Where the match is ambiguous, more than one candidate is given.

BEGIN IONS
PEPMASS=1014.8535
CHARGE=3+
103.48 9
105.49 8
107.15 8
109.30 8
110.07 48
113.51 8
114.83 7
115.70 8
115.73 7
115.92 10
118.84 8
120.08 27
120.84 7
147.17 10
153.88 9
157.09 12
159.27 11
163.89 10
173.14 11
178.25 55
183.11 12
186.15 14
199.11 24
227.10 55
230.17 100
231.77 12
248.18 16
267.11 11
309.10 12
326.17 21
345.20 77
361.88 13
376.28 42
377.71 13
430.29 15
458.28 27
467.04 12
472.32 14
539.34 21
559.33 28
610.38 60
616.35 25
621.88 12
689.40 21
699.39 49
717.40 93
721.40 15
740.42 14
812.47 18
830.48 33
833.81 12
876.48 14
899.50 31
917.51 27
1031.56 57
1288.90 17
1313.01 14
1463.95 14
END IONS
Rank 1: (+229.16)-DITGTLSNPEVFNYGVETHEAYK(+229.16), 99%
Mods: a TMT 6/10/11-plex tag on the N-terminus and a TMT 6/10/11-plex tag on K23; Formula: C131[13C]8H210N30[15N]2O44; Monoisotopic mass: 3041.5388 Da; Share of listed intensity explained: 68%; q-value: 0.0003; Protein: Ribosyldihydronicotinamide dehydrogenase [quinone] (NQO2, P16083); Residues: 55-77; Organism: Homo sapiens
Fragment ions: 110.07 is imm(H), 199.11 is internal-PE-CO, 227.10 is internal-PE, 230.17 is intact tag, 267.11 is internal-HE, 326.17 is internal-PEV, 345.20 is b(1), 376.28 is y(1), 430.29 is a(2), 458.28 is b(2), 539.34 is y(2), 559.33 is b(3), 610.38 is y(3), 616.35 is b(4), 689.40 is a(5), 699.39 is b(5)-H2O, 717.40 is b(5), 721.40 is y(4)-H2O, 812.47 is b(6)-H2O, 830.48 is b(6), 876.48 is y(5), 899.50 is b(7)-H2O, 917.51 is b(7), 1031.56 is b(8)

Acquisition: Sample source (organism): Homo sapiens. Protease: trypsin. Data were collected on Q Exactive.